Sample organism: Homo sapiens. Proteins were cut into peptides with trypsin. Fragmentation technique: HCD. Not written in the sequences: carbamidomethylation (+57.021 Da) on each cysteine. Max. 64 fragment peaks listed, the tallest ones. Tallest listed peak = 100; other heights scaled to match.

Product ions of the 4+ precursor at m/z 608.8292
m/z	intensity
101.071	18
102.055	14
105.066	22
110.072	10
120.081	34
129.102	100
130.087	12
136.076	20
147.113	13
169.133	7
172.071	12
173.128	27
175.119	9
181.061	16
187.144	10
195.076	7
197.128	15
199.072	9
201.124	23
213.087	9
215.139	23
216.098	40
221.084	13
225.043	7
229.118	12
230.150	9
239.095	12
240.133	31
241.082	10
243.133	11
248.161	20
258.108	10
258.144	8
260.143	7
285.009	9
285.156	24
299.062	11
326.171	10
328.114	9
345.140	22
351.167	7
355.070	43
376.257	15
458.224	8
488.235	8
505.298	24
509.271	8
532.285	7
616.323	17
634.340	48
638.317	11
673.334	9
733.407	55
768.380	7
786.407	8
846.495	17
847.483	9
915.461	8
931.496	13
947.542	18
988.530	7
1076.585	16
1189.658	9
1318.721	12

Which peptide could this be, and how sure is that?
ISQEIGNLMKEIETLVEEKTK
Confidence in the match: firm
Could also be: none

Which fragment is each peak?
{"immonium Q": 101.07, "immonium E": 102.06, "y1-H2O": 129.10, "y1-NH3": 130.09, "y1": 147.11, "a2": 173.13, "b2": 201.12, "y2-H2O": 230.15, "y2": 248.16, "internal-IGN": 285.16, "internal-SQE": 345.14, "y3": 376.26, "b4": 458.22, "internal-EEKT": 488.24, "y4": 505.30, "y5": 634.34, "y6": 733.41, "y7": 846.50, "y16^2": 931.50, "y8": 947.54, "y9": 1076.59, "y10": 1189.66, "y11": 1318.72}

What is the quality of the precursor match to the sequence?
The computed m/z is 608.8293; the error is therefore -0.1 ppm.

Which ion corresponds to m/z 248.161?
m/z 248.161, ion y2, the last 2 residues (TK), charge 1+.

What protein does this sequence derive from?
Prolyl 3-hydroxylase 1 (P3H1, Q32P28), residues 417 to 437.